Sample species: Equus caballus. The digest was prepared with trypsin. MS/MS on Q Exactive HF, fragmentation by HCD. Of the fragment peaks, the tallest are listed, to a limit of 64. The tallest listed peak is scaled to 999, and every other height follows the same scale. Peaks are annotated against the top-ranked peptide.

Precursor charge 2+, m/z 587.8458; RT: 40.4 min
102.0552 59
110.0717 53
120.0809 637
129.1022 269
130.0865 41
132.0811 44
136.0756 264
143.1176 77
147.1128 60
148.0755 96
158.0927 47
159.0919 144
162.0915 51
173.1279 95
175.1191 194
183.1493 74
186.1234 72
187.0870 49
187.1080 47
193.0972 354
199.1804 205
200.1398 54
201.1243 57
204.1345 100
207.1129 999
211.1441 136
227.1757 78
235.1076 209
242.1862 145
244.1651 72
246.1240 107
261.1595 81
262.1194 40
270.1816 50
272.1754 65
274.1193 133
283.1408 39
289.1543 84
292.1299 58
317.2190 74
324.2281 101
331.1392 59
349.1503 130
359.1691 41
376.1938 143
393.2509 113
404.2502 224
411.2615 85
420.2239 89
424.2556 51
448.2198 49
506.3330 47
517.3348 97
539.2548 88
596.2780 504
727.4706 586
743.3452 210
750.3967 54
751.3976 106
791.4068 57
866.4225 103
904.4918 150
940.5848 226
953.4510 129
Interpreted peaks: 147.1128 y1; 204.1345 y2; 317.2190 y3; 404.2502 y4; 517.3348 y5; 727.4706 y7; 940.5848 y10; 235.1076 b2; 292.1299 b3; 349.1503 b4; 448.2198 b5; 129.1022 y1-H2O; 130.0865 y1-NH3; 186.1234 y2-H2O; 187.1080 y2-NH3; 274.1193 b3-H2O; 331.1392 b4-H2O; 207.1129 a2; 420.2239 a5; 173.1279 int IS-CO; 183.1493 int PL-CO; 201.1243 int IS; 211.1441 int PL; 262.1194 int FGG; 324.2281 int PLI; 411.2615 int PLIS; 120.0809 Imm-F
Sequence: SFGGVPLISLGK (confidence 99%)
Mods: none
Chemical formula: C55H91N13O15
Theoretical neutral mass: 1173.6758 Da
Cleavages seen: 9 of 11
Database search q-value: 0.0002
Precursor neutral mass: 1173.677 Da
Residues the ladder does not order: S1-F2, P6-L7
Another precursor seems to contribute: LISWYDNEFGYSNR/3 at m/z 588.61, with 175.1191 y1; 227.1757 b2; 376.1938 y3; 539.2548 y4; 596.2780 y5; 743.3452 y6